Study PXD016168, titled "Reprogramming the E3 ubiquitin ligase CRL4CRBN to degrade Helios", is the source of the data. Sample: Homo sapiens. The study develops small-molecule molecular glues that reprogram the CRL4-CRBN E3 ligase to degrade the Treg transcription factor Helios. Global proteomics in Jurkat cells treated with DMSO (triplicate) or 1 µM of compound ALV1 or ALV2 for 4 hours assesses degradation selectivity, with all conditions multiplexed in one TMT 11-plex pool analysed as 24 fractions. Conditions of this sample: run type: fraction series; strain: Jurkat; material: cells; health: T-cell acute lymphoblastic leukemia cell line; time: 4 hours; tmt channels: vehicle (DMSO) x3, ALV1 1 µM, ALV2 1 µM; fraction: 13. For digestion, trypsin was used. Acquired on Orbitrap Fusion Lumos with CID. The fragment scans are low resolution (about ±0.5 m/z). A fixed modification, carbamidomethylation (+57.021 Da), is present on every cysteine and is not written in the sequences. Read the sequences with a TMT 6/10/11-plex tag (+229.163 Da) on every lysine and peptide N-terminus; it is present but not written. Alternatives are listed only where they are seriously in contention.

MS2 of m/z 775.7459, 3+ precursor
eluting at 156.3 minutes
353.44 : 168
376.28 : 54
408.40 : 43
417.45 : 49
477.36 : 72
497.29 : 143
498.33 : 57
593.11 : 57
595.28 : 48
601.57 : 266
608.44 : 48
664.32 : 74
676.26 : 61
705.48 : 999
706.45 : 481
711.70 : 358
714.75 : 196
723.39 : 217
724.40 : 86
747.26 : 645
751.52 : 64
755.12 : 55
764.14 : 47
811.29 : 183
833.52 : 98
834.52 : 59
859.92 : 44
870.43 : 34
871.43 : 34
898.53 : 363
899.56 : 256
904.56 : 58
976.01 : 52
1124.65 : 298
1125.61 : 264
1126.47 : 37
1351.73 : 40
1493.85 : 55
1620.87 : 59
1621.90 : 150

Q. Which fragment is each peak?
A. 376.28: y(1), 477.36: y(2), 608.44: y(3), 705.48: y(4), 353.44: y(4)++, 833.52: y(5), 417.45: y(5)++, 904.56: y(6), 601.57: y(9)++, 714.75: y(11)++, 664.32: b(4), 751.52: b(5), 898.53: b(6), 1124.65: b(8), 711.70: b(11)++, 747.26: b(12)++, 1620.87: b(13), 811.29: b(13)++, 723.39: a(5), 706.45: y(4) isotope, 834.52: y(5) isotope, 899.56: b(6) isotope, 1125.61: b(8) isotope

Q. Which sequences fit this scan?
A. {"ASLYSFPEPEAAQPMTK": "99%"}

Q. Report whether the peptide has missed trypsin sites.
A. None.